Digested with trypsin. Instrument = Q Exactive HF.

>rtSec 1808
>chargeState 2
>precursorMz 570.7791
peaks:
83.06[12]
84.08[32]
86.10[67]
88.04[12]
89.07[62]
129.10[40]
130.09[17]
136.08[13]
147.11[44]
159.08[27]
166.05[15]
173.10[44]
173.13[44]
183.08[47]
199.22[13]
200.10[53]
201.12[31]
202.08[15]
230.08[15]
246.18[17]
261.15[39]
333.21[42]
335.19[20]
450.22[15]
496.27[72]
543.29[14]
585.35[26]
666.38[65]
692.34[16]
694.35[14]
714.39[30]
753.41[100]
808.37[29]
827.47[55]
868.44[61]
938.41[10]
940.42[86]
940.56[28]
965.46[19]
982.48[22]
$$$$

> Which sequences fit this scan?
ASNDSGIYSVK
Assignment confidence: near certain

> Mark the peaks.
- y7, 753.41
- y4, 496.27
- immonium L/I, 86.10
- y6, 666.38
- y8, 868.44
- y1, 147.11
- y3, 333.21
- y1-H2O, 129.10
- immonium K-NH3, 84.08
- b2, 159.08
- y9, 982.48
- y9-NH3, 965.46
- y1-NH3, 130.09
- y2, 246.18
- int. ND, 230.08
- int. SN, 202.08
- immonium Y, 136.08
- immonium D, 88.04
Probably co-isolated: AQMDLEDSTK/2 at m/z 569.26, with b2 200.10, y3 335.19, y4 450.22, y6 692.34, y8 938.41